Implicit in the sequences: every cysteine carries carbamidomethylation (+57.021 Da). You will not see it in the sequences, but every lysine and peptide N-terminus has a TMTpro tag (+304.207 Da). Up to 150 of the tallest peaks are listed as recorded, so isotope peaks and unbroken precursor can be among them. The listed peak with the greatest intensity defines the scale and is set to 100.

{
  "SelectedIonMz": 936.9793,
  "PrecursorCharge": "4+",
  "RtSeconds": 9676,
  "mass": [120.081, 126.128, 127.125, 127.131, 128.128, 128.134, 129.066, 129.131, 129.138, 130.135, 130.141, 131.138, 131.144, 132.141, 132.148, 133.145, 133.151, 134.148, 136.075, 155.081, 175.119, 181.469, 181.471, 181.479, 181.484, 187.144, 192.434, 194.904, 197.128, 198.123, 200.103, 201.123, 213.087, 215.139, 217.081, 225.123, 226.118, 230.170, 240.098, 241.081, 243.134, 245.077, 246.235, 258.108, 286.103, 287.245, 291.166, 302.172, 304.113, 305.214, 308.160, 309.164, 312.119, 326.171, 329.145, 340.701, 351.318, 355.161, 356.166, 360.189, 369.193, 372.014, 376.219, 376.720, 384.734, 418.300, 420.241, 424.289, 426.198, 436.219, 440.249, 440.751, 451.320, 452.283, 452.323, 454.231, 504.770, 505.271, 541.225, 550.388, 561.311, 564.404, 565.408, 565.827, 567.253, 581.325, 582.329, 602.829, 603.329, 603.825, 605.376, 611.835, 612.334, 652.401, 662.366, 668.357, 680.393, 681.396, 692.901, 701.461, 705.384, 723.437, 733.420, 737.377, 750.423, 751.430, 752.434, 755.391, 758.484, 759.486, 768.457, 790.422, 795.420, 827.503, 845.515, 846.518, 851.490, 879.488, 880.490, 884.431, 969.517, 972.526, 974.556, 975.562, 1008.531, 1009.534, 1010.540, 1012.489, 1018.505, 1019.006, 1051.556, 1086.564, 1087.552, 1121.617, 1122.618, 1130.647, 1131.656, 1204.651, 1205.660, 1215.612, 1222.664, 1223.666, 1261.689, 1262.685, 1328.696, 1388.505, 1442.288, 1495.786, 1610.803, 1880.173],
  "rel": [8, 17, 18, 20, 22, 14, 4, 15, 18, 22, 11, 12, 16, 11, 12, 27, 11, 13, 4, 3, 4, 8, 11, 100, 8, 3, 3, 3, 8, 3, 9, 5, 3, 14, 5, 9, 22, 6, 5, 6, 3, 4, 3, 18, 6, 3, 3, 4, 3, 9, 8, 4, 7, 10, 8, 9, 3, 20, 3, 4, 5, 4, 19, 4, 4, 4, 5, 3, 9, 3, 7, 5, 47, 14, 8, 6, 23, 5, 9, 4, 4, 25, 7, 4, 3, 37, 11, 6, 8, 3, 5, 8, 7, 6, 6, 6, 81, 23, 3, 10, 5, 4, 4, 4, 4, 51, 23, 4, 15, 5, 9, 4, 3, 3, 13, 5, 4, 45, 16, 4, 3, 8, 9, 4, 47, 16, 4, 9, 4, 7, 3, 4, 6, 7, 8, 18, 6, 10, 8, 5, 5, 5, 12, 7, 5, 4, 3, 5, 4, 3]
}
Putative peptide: FEVAQELTLSSEAPQEADSFMGVESGHIK 99%
Chemical formula: C152[13C]14H260N36[15N]4O55S
Monoisotopic mass: 3743.8850 Da
Precursor mass error: +0.8 ppm
Matched intensity: 70%
Backbone bonds with an ion: 19 of 28
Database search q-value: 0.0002
Taxon: Mus musculus
Labelled peaks: y1 (451.320) | y2 (564.404) | y3 (701.461) | y4 (758.484) | y5 (845.515) | y6 (974.556) | y8 (1130.647) | y8^2+ (565.827) | y9 (1261.689) | y11 (1495.786) | y12 (1610.803) | y16^2+ (1018.505) | b1 (452.283) | b2 (581.325) | b3 (680.393) | b4 (751.430) | b5 (879.488) | b6 (1008.531) | b7 (1121.617) | b8 (1222.664) | y5-H2O (827.503) | b4-H2O (733.420) | b8-H2O (1204.651) | a1 (424.289) | a3 (652.401) | a4 (723.437) | a5 (851.490) | internal-LT-CO (187.144) | internal-LT-H2O (197.128) | internal-PQ-CO (198.123) | internal-AQ (200.103) | internal-LS (201.123) | internal-LT (215.139) | internal-SE (217.081) | internal-EL-H2O (225.123) | internal-PQ (226.118) | internal-QE-H2O (240.098) | internal-EL (243.134) | internal-QE (258.108) | internal-SSE-H2O (286.103) | internal-TLS (302.172) | internal-SSE (304.113) | internal-AQE (329.145) | internal-PQE (355.161) | internal-EAPQ (426.198) | internal-PQEAD (541.225) | imm(F) (120.081) | intact tag (305.214) | tag reporter (126.128) | tag reporter (127.125) | tag reporter (127.131) | tag reporter (128.128) | tag reporter (128.134) | tag reporter (129.131) | tag reporter (129.138) | tag reporter (130.135) | tag reporter (130.141) | tag reporter (131.138) | tag reporter (131.144) | tag reporter (132.141) | tag reporter (132.148) | tag reporter (133.145) | tag reporter (133.151) | tag reporter (134.148) | internal-PQE M+1 (356.166) | y1 M+1 (452.323) | y2 M+1 (565.408) | b2 M+1 (582.329) | b3 M+1 (681.396) | b4 M+1 (752.434) | y4 M+1 (759.486) | y5 M+1 (846.518) | b5 M+1 (880.490) | y6 M+1 (975.562) | b6 M+1 (1009.534) | b6 M+2 (1010.540) | y16^2+ M+1 (1019.006) | b7 M+1 (1122.618) | y8 M+1 (1131.656) | b8-H2O M+1 (1205.660) | b8 M+1 (1223.666) | y9 M+1 (1262.685)

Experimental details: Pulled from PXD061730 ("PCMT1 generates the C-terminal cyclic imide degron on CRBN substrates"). Species in the dataset: Homo sapiens and Mus musculus. The digesting enzyme was trypsin. The instrument in this experiment was Orbitrap Eclipse; ions were fragmented by HCD.